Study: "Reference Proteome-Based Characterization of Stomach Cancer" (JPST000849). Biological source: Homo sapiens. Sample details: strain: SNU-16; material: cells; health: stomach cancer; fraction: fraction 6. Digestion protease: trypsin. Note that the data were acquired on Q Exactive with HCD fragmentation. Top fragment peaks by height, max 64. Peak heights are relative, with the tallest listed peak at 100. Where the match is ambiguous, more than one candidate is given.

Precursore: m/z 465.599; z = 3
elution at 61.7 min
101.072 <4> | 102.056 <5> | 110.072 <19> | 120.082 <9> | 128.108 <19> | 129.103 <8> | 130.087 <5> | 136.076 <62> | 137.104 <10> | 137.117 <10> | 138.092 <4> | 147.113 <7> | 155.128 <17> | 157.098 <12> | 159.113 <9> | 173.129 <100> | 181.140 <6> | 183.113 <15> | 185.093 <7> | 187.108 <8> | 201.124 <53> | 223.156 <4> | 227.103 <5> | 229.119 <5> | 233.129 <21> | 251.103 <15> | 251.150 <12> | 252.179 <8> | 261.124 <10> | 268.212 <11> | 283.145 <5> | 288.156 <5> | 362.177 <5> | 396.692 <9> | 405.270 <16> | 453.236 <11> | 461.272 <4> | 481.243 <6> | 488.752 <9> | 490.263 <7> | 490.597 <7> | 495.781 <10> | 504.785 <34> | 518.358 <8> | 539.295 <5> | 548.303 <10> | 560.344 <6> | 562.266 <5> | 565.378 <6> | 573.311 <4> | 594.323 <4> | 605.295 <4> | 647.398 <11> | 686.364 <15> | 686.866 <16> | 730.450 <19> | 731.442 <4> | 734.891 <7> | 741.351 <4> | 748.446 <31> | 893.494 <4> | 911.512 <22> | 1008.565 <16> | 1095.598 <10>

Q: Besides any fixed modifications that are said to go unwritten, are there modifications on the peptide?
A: Yes, the peptide bears a heavy SILAC label on K12.

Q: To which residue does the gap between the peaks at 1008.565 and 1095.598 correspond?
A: A gap of 87.033 fits serine (S), residue mass 87.032.

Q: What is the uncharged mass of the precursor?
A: Using (m/z − 1.00728) × 3, the mass is 1393.775 Da.

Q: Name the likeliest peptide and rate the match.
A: VTVSPYTEIHLK(+8), 0.99

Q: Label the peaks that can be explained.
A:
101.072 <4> unassigned | 102.056 <5> imm E | 110.072 <19> imm H | 120.082 <9> unassigned | 128.108 <19> unassigned | 129.103 <8> unassigned | 130.087 <5> unassigned | 136.076 <62> imm Y | 137.104 <10> unassigned | 137.117 <10> y(1)-H2O | 138.092 <4> unassigned | 147.113 <7> unassigned | 155.128 <17> y(1) | 157.098 <12> internal SP-CO | 159.113 <9> internal VS-CO | 173.129 <100> a(2) | 181.140 <6> unassigned | 183.113 <15> b(2)-H2O | 185.093 <7> internal SP | 187.108 <8> internal VS | 201.124 <53> b(2) | 223.156 <4> internal IH-CO | 227.103 <5> unassigned | 229.119 <5> unassigned | 233.129 <21> internal PY-CO | 251.103 <15> unassigned | 251.150 <12> internal IH | 252.179 <8> unassigned | 261.124 <10> internal PY | 268.212 <11> y(2) | 283.145 <5> unassigned | 288.156 <5> internal TVS | 362.177 <5> unassigned | 396.692 <9> unassigned | 405.270 <16> y(3) | 453.236 <11> unassigned | 461.272 <4> unassigned | 481.243 <6> internal TEIH | 488.752 <9> unassigned | 490.263 <7> unassigned | 490.597 <7> unassigned | 495.781 <10> y(8)-H2O^2+ | 504.785 <34> y(8)^2+ | 518.358 <8> y(4) | 539.295 <5> y(9)-H2O^2+ | 548.303 <10> y(9)^2+ | 560.344 <6> unassigned | 562.266 <5> unassigned | 565.378 <6> unassigned | 573.311 <4> unassigned | 594.323 <4> unassigned | 605.295 <4> unassigned | 647.398 <11> y(5) | 686.364 <15> unassigned | 686.866 <16> unassigned | 730.450 <19> unassigned | 731.442 <4> unassigned | 734.891 <7> unassigned | 741.351 <4> unassigned | 748.446 <31> y(6) | 893.494 <4> y(7)-H2O | 911.512 <22> y(7) | 1008.565 <16> y(8) | 1095.598 <10> y(9)